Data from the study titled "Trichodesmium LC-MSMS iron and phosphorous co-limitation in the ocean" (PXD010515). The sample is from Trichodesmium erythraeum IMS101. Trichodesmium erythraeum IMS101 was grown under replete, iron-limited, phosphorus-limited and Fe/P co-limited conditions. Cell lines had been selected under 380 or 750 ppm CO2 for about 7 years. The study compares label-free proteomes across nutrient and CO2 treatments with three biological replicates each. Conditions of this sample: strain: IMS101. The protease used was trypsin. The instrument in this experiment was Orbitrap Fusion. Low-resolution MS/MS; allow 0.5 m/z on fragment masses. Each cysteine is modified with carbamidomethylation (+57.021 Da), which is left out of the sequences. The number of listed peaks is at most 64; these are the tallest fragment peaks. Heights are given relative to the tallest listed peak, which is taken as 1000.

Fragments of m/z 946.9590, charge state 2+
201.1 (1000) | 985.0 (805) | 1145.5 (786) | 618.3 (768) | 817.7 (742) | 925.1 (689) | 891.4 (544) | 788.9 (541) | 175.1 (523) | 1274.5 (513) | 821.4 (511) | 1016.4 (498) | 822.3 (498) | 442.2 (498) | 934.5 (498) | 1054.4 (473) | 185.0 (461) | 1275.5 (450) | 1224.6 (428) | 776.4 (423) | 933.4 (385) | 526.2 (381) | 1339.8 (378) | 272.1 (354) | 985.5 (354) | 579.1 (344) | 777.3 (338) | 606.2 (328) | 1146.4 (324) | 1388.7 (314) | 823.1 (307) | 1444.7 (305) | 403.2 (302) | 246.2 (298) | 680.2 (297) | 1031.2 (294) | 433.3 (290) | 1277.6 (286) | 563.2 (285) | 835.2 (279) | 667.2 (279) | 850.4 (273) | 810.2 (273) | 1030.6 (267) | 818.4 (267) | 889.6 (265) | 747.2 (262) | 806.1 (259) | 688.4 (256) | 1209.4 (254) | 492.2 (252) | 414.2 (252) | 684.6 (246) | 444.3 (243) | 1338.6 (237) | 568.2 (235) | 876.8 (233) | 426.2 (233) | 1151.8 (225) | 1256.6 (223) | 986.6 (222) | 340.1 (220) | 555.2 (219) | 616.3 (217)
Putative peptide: AEALGLEEM[+15.9949]WETQTIR - confident, 99%
Monoisotopic mass: 1891.8986 Da | Protein: Fructosamine kinase (Tery_2965, Q110F1) | Residues: 58-73 | Protein's organism: Trichodesmium erythraeum | Residues the ladder does not order: A1-E2, L4-G5, E8-M9, W10-E11, T12-I15
Peak annotations:
y(1): 175.1
b(2): 201.1
b(3): 272.1
a(5): 414.2
b(5): 442.2
b(6): 555.2
y(5): 618.3
y(7): 933.4
y(9): 1209.4
y(10): 1338.6